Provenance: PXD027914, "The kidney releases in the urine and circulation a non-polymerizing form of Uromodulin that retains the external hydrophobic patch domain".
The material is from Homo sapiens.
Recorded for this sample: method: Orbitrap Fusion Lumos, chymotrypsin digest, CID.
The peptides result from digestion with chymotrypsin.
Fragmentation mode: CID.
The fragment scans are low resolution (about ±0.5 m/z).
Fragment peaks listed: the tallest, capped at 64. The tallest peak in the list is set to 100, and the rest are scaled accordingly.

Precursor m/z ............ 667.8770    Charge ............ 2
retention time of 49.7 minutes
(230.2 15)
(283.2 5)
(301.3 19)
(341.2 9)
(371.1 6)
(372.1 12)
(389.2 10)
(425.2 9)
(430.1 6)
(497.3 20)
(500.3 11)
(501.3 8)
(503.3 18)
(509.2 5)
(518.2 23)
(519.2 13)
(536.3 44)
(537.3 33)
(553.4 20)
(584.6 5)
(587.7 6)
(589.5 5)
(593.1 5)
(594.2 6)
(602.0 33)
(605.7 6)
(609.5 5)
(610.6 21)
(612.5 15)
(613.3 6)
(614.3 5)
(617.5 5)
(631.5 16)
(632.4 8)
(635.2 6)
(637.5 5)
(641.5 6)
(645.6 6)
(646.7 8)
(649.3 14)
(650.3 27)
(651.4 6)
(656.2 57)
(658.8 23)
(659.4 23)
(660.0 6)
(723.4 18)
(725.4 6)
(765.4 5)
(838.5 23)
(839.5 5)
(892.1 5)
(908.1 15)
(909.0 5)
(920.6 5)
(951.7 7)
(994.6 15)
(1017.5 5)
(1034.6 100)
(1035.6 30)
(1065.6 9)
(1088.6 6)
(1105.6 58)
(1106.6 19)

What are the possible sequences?
1. TKAPVDLLGVAHN - 0.99

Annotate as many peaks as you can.
230.2 b2+; 283.2 b3-H2O+; 301.3 b3+; 341.2 y3+; 497.3 y5+ or b5+; 553.4 y11++; 602.0 b12++; 612.5 b6+; 613.3 b6+ isotope; 617.5 y12++; 658.8 precursor-H2O++; 723.4 y7+; 725.4 b7+; 838.5 y8+ or b8+; 920.6 y9-NH3+; 994.6 b10+; 1017.5 y10-NH3+; 1034.6 y10+; 1035.6 y10+ isotope; 1065.6 b11+; 1088.6 y11-NH3+; 1105.6 y11+; 1106.6 y11+ isotope

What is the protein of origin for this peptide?
Complement C4-A (C4A, P0C0L4), residues 1203 to 1215.